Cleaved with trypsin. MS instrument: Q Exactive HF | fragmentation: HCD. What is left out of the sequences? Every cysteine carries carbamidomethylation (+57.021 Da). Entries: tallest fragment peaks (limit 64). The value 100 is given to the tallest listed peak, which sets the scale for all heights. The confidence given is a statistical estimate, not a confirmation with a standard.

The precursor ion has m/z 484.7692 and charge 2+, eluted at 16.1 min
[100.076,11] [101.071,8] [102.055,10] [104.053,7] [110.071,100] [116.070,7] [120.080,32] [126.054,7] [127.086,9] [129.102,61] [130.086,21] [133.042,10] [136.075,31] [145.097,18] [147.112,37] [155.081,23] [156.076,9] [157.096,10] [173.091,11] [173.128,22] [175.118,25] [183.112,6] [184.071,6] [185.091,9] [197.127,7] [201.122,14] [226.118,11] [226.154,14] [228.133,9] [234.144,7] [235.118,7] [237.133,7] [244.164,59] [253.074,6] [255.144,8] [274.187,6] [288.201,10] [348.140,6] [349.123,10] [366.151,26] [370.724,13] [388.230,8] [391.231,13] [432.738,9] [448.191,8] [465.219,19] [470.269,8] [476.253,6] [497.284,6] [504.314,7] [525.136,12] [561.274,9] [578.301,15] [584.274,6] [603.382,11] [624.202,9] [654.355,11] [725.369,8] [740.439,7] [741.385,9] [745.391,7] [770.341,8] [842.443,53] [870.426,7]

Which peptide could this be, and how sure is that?
NNHVIFPK
Match confidence: 99%
Lower-ranked matches: none

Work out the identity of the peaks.
* 147.112 = y1
* 244.164 = y2
* 391.231 = y3
* 504.314 = y4
* 603.382 = y5
* 740.439 = y6
* 370.724 = y6++
* 366.151 = b3
* 465.219 = b4
* 578.301 = b5
* 725.369 = b6
* 129.102 = y1-H2O
* 130.086 = y1-NH3
* 226.154 = y2-H2O
* 348.140 = b3-H2O
* 349.123 = b3-NH3
* 448.191 = b4-NH3
* 561.274 = b5-NH3
* 476.253 = p-NH3++
* 237.133 = int HV
* 497.284 = int HVIF
* 110.071 = immonium H
* 120.080 = immonium F